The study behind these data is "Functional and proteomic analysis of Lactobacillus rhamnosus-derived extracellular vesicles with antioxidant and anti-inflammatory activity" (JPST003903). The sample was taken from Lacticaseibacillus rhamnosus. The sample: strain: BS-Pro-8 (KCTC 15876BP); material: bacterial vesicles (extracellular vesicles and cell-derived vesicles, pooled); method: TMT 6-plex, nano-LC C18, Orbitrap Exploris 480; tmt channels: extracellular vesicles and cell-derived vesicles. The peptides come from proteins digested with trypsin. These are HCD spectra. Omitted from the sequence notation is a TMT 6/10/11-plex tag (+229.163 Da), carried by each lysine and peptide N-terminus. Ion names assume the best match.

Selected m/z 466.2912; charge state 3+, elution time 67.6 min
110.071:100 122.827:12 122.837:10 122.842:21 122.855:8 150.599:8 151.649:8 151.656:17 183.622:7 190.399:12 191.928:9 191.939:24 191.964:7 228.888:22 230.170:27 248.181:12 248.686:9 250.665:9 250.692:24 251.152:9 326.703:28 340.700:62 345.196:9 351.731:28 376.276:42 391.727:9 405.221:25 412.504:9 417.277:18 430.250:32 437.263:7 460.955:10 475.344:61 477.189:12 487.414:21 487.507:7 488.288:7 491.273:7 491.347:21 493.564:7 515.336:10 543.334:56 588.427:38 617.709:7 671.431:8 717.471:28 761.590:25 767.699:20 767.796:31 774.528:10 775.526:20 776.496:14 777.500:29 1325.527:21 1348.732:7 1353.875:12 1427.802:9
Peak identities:
110.071 → immonium H
230.170 → whole tag
251.152 → int(LH)
340.700 → b4++
376.276 → y1
405.221 → b5++
430.250 → b2
475.344 → y2
515.336 → a3
543.334 → b3
588.427 → y3
717.471 → y4
Leading candidate: AELHEIVK
Posterior probability: 0.99
Monoisotopic mass: 1395.8491 Da
Precursor error: +1.9 ppm
Share of listed intensity explained: 44%
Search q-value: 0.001
Neutral mass: 1395.852 Da